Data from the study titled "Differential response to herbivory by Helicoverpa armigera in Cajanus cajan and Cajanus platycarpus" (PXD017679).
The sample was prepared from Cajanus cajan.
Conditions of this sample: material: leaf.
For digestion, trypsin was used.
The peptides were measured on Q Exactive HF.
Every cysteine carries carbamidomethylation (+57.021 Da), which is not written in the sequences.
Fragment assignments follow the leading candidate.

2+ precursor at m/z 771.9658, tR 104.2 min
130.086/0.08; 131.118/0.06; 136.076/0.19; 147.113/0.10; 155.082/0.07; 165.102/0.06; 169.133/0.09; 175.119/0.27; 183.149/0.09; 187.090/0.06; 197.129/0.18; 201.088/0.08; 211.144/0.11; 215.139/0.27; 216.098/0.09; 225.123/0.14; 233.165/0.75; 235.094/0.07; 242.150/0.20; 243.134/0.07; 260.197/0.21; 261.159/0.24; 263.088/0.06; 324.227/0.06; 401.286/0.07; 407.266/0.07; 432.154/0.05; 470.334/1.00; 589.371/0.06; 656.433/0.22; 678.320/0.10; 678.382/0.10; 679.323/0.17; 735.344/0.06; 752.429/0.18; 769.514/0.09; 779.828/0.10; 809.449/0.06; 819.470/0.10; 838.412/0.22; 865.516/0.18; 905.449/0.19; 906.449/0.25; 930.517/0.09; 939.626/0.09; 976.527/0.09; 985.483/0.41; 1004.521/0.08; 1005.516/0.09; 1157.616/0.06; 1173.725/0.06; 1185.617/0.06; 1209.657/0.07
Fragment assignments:
m/z 147.11: y1
m/z 260.20: y2
m/z 470.33: y4
m/z 656.43: y6
m/z 769.51: y7
m/z 939.63: y9
m/z 1173.73: y11
m/z 242.15: b2
m/z 130.09: y1-NH3
m/z 225.12: b2-NH3
m/z 324.23: int. PIL
Candidates, best first: {"IQQSFGLISVPILK": "99%"}
Mods: none | Calculated monoisotopic mass: 1541.9181 Da | Mass error: -0.7 ppm | Bond coverage: 8 of 13 | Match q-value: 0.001 | Source protein: Trafficking protein particle complex subunit 11 (KK1_032652, A0A151RTC0) | Protein positions: 469-482 | Organism: Cajanus cajan | Stretches of unproven order: I1-Q2, S4-F5, G6-L7, S9-V10, P11-I12